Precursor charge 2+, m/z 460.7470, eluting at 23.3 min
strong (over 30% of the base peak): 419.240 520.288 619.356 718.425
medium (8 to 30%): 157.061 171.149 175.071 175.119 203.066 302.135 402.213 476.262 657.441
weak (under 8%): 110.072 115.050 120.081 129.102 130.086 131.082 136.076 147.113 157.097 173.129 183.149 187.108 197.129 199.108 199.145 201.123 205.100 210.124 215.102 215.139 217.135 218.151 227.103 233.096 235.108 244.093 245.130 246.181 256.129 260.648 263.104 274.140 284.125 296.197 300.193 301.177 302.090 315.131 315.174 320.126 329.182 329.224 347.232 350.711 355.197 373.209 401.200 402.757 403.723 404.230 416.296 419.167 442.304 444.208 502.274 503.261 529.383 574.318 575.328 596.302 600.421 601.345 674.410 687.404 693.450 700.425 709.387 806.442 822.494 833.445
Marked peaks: 120.08 = F immonium | 171.15 = VV-CO internal | 173.13 = VT-CO internal | 175.07 = a2 | 175.12 = y1 | 187.11 = DV-CO internal | 199.11 = TP internal | 199.15 = VV internal | 201.12 = VT internal | 203.07 = b2 | 215.10 = DV internal | 217.14 = PF-CO internal | 245.13 = PF internal | 260.65 = y4++ | 274.14 = a3 | 284.13 = b3-H2O | 300.19 = VVT internal | 301.18 = y5-H2O++ | 302.14 = b3 | 350.71 = y6-H2O++ | 373.21 = a4 | 401.20 = b4 | 402.21 = y3-NH3 | 419.24 = y3 | 502.27 = y4-H2O | 503.26 = y4-NH3 | 520.29 = y4 | 601.35 = y5-H2O | 619.36 = y5 | 718.43 = y6 | 833.45 = y7
Proposed sequence: SDVVTPFR (prob. 99%)
Modified residues: none | Formula: C41H65N11O13 | Bond coverage: 6 of 7 | Source protein: Flavin reductase domain protein FMN-binding protein (Celly_1001, F0RE68) | Neutral mass: 919.479 Da | Residues whose order the peaks leave open: P6-F7

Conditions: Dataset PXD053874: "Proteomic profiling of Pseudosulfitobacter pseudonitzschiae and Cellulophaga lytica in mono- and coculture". Organisms in this study: Cellulophaga lytica and Pseudosulfitobacter pseudonitzschiae. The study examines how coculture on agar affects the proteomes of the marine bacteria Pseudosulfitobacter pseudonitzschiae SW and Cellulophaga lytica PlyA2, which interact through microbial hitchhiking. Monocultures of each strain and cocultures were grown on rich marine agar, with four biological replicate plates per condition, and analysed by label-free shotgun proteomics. Recorded for this sample: material: cells from agar colonies; medium: RMAR agar (1.2% agar). Proteolysis: trypsin. Tandem mass spectra were obtained on Orbitrap Exploris 480 by means of HCD fragmentation.